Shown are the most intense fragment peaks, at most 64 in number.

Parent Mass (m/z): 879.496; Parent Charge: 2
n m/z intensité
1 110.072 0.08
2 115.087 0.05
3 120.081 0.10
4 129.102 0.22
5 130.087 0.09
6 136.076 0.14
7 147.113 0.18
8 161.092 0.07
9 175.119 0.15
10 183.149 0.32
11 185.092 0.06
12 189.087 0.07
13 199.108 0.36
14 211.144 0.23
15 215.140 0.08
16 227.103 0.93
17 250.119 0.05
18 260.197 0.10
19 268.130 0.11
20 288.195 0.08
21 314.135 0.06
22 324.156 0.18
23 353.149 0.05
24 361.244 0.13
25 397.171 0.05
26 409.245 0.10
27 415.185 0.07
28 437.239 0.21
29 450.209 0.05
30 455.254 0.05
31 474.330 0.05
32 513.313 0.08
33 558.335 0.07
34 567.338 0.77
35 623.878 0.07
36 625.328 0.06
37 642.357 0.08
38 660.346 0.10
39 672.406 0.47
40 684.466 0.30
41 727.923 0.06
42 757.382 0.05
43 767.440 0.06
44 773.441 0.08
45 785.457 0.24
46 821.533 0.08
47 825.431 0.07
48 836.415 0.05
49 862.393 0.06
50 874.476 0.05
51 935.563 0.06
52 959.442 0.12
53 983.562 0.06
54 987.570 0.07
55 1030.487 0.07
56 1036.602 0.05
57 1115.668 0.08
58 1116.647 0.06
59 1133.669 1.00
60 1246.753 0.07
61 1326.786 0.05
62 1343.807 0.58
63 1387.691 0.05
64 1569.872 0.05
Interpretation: TSPEPLPTNHPLLTLK (0.99)
Modified residues: none
Molecular formula: C80H132N20O24
Taxon: Homo sapiens
Neutral mass: 1756.977 Da
Stretches of unproven order: T1-S2, P3-E4, P7-T8, P11-L12
Assignments: imm(H) = 110.072, y1-H2O = 129.102, y1-NH3 = 130.087, y1 = 147.113, a2 = 161.092, PL-CO internal = 183.149, SP internal = 185.092, b2 = 189.087, PT internal = 199.108, PL internal = 211.144, LT internal = 215.140, PE internal = 227.103, y2 = 260.197, b3-H2O = 268.130, SPE internal = 314.135, PEP internal = 324.156, y3 = 361.244, b4-H2O = 397.171, PLPT internal = 409.245, b4 = 415.185, PEPL internal = 437.239, PTNH internal = 450.209, y4 = 474.330, y10-H2O^2 = 558.335, y10^2 = 567.338, y11^2 = 623.878, PLPTNH internal = 660.346, y12^2 = 672.406, y6 = 684.466, y13-H2O^2 = 727.923, y14^2 = 785.457, y7 = 821.533, y8 = 935.563, y10-H2O = 1115.668, y10-NH3 = 1116.647, y10 = 1133.669, y11 = 1246.753, y12-NH3 = 1326.786, y12 = 1343.807

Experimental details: Taxonomy: Homo sapiens. Sample conditions: material: liver tissue; method: LC-MS/MS, Q Exactive HF. Fragmentation: HCD.